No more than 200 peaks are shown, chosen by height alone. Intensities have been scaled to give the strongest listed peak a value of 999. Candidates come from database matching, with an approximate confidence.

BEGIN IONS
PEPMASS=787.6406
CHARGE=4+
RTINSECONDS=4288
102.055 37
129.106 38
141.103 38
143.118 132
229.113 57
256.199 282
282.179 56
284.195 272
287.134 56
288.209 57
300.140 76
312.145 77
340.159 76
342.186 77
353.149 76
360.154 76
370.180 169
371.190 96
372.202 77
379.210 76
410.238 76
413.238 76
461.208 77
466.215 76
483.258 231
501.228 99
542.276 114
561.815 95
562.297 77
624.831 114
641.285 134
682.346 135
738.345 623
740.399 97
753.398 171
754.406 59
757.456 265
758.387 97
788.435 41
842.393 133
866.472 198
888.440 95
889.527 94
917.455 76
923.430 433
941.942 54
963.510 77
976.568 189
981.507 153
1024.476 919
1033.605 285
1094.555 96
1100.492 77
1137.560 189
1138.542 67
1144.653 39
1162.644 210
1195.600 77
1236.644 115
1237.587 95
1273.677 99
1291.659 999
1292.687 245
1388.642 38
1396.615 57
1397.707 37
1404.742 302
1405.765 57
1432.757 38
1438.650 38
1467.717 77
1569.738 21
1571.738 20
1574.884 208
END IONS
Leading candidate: SNPAIQAAIDLTAGAAGGTAC(+57.02)VLTGQPFDTMK
Est. probability: 90%
Mods: carbamidomethylation on C21
Chemical formula: C134H219N37O46S2
Calculated monoisotopic mass: 3146.5376 Da
Precursor mass error: -1.4 ppm
Intensity explained: 38%
Cleavages seen: 12 of 31
Precursor neutral mass: 3146.533 Da
Stretches of unproven order: S1-I5, Q6-A7, L11-T19, A20-C21, G25-Q26, F28-K32
Interpreted peaks: 282.179 int PAI, 287.134 int TGQ, 312.145 y5-H2O++, 353.149 b4-NH3, 360.154 int PFD, 371.190 int AAID, 410.238 int PAIQ, 413.238 int AIDL, 483.258 b5, 641.285 y5, 682.346 b7, 738.345 y6, 753.398 b8, 754.406 b8 M+1, 866.472 b9, 923.430 y8, 981.507 b10, 1024.476 y9, 1137.560 y10, 1236.644 y11, 1467.717 y13

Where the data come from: The sample was digested using trypsin.